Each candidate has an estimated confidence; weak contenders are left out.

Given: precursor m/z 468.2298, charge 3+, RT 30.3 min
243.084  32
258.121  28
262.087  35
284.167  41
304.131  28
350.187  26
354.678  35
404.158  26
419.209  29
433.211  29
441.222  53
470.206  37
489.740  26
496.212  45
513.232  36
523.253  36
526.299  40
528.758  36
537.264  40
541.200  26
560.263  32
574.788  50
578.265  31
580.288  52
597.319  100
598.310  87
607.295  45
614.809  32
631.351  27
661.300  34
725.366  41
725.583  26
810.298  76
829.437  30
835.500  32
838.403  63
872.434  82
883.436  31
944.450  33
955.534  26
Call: ESLSNFQGVEHR
Estimated probability: 90%
Modifications: none; Chemical formula: C59H91N19O21; Error: +2.8 ppm; Share of listed intensity explained: 31%; Backbone bonds with an ion: 5 of 11; Species: Flavobacterium johnsoniae; Measured neutral mass: 1401.668 Da; Order not fixed by the main ion series: E1-L3, S4-N5, G8-V9, E10-R12
Labelled peaks: [(441.222, "y3"), (597.319, "y5"), (725.366, "y6"), (872.434, "y7"), (537.264, "y9^2+"), (523.253, "y4-17"), (580.288, "y5-17"), (354.678, "y6-17^2+"), (513.232, "b5-18"), (944.450, "b9-18")]

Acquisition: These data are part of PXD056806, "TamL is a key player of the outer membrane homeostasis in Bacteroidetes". The biological source of the sample is Flavobacterium johnsoniae. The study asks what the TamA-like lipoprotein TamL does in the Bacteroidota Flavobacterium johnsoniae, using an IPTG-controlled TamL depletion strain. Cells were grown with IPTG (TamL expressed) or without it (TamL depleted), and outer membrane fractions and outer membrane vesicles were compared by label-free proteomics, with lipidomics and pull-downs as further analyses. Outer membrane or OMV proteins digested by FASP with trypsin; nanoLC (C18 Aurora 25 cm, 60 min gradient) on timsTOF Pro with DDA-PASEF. Conditions of this sample: medium: CYE medium. Protein digestion was performed with trypsin. MS instrument: timsTOF Pro.